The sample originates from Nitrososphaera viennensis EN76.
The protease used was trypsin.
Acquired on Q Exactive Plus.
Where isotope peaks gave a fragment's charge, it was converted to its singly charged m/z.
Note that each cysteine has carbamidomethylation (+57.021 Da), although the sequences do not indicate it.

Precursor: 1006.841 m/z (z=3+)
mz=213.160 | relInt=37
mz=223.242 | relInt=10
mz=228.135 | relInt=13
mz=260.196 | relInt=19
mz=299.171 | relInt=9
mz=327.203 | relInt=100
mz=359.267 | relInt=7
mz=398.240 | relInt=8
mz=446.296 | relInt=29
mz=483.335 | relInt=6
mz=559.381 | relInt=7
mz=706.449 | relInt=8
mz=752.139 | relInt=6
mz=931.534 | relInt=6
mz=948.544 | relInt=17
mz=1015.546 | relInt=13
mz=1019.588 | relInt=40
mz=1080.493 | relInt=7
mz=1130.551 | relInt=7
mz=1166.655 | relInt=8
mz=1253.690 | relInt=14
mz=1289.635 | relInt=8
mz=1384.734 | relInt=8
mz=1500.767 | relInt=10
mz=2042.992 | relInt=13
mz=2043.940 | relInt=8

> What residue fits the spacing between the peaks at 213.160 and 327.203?
That is a gap of 114.043, so it matches asparagine (N) (residue mass 114.043).

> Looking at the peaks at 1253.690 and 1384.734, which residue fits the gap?
The observed gap, 131.044, agrees with the residue mass of methionine (M), 131.040.

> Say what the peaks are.
| m/z | ion |
|---|---|
| 260.196 | y2 +LK |
| 359.267 | y3 +V |
| 446.296 | y4 +S |
| 559.381 | y5 +L |
| 706.449 | y6 +F |
| 948.544 | y8 +NQ |
| 1019.588 | y9 +A |
| 1166.655 | y10 +F |
| 1253.690 | y11 +S |
| 1384.734 | y12 +M |
| 2042.992 | y18 |
| 213.160 | b2 +LV |
| 327.203 | b3 +N |
| 228.135 | int. NL |
| 299.171 | int. NLA |
| 398.240 | int. VNLA |

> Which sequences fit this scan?
LVNLAAAEGHPSEVMDMSFANQFLSVLK
Conf.: almost certain, 99%
Other contenders: -

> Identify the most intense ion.
The signal at m/z 327.203 corresponds to b3, namely the first 3 residues (LVN), charge 1+.

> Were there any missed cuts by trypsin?
None.